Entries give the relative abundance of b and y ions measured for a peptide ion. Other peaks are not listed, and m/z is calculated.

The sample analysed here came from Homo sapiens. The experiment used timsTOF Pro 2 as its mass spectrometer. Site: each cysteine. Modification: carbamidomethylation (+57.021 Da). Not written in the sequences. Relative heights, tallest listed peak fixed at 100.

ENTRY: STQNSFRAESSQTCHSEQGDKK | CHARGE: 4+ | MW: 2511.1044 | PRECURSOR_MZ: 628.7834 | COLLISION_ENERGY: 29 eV
No.	m/z	int	assignment
1	275.2078	87	y2
2	446.7172	92	b8++
3	464.7278	83	y8++
4	511.2385	100	b9++
5	544.7431	82	y9++
6	704.3574	60	y6
7	746.3282	66	y13++
8	791.3893	18	y7
9	810.8495	75	y14++
10	846.3681	77	y15++
11	928.4483	54	y8
12	1033.4351	66	b18++
13	1088.4789	41	y9
//

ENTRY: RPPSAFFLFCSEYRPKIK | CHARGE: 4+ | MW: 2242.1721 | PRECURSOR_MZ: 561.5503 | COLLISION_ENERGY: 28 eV
No.	m/z	int	assignment
1	255.1452	39	b5++
2	260.1969	4	y2
3	328.6794	30	b6++
4	402.2136	22	b7++
5	402.7581	23	y6++
6	438.2459	13	b4
7	458.7556	25	b8++
8	485.3446	19	y4
9	509.2831	35	b5
10	510.7955	24	y8++
11	590.8108	100	y9++
12	641.4457	12	y5
13	656.3515	36	b6
14	664.3450	70	y10++
15	720.8870	79	y11++
16	794.4213	36	y12++
17	803.4199	31	b7
18	867.9554	50	y13++
19	916.5040	17	b8
20	933.5516	15	y7
21	1020.5837	8	y8
22	1180.6143	20	y9
23	1327.6827	9	y10
//

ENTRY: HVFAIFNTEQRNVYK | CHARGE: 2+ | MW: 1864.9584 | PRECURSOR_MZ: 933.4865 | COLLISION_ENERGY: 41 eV
No.	m/z	int	assignment
1	384.2030	78	b3
2	409.2445	100	y3
3	568.3242	40	b5
4	679.3886	92	y5
5	807.4471	35	y6
6	829.4355	61	b7
7	930.4832	76	b8
8	936.4897	30	y7
9	1298.6488	30	y10
10	1629.8384	37	y13
//

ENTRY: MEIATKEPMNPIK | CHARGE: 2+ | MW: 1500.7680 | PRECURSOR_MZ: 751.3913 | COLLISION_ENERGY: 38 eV
No.	m/z	int	assignment
1	261.0904	100	b2
2	357.2496	45	y3
3	374.1744	40	b3
4	445.2115	26	b4
5	471.2926	22	y4
6	546.2592	29	b5
7	602.3331	35	y5
8	674.3542	29	b6
9	699.3858	60	y6
10	803.3968	26	b7
11	828.4284	57	y7
12	900.4495	30	b8
13	956.5234	19	y8
14	1031.4900	4	b9
15	1057.5710	8	y9
16	1128.6082	17	y10
17	1145.5330	34	b10
18	1241.6923	35	y11
19	1242.5857	8	b11
20	1370.7349	15	y12
//

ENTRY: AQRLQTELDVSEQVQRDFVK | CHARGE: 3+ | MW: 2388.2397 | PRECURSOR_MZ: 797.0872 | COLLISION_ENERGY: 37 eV
No.	m/z	int	assignment
1	235.1477	6	b4++
2	528.2776	91	b9++
3	667.8568	70	y11++
4	698.3944	48	b6
5	792.4363	48	y6
6	799.4127	13	b14++
7	827.4370	69	b7
8	863.4420	58	b15++
9	891.5047	57	y7
10	940.5211	25	b8
11	999.0060	14	b17++
12	1019.5632	43	y8
13	1055.5480	50	b9
14	1072.5402	47	b18++
15	1122.0743	100	b19++
16	1154.6165	24	b10
17	1370.6910	68	b12
//